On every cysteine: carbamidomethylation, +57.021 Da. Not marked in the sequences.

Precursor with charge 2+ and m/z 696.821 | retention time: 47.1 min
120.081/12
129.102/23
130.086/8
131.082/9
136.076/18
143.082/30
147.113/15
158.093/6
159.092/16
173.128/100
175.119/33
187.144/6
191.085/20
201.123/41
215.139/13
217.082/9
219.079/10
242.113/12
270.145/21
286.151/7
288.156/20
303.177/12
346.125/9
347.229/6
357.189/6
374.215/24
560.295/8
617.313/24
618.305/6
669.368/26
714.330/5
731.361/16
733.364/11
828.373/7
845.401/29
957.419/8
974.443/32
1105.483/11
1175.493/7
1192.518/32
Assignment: SLSMENNGWAQR
Estimated confidence: 99%
Formula: C57H89N19O20S
Explained intensity: 70%
Order not shown by the fragments: S1-L2
Annotation:
120.081/12 [n/a]
129.102/23 [n/a]
130.086/8 [n/a]
131.082/9 [n/a]
136.076/18 [n/a]
143.082/30 [n/a]
147.113/15 [n/a]
158.093/6 [y(1)-17]
159.092/16 [W immonium]
173.128/100 [a(2)]
175.119/33 [y(1)]
187.144/6 [n/a]
191.085/20 [internal SM-28]
201.123/41 [b(2)]
215.139/13 [n/a]
217.082/9 [n/a]
219.079/10 [internal SM]
242.113/12 [n/a]
270.145/21 [b(3)-18]
286.151/7 [y(2)-17]
288.156/20 [b(3)]
303.177/12 [y(2)]
346.125/9 [n/a]
347.229/6 [n/a]
357.189/6 [y(3)-17]
374.215/24 [y(3)]
560.295/8 [y(4)]
617.313/24 [y(5)]
618.305/6 [n/a]
669.368/26 [n/a]
714.330/5 [y(6)-17]
731.361/16 [y(6)]
733.364/11 [n/a]
828.373/7 [y(7)-17]
845.401/29 [y(7)]
957.419/8 [y(8)-17]
974.443/32 [y(8)]
1105.483/11 [y(9)]
1175.493/7 [y(10)-17]
1192.518/32 [y(10)]

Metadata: Cleaved with trypsin. Mass spectrometer used: Q Exactive.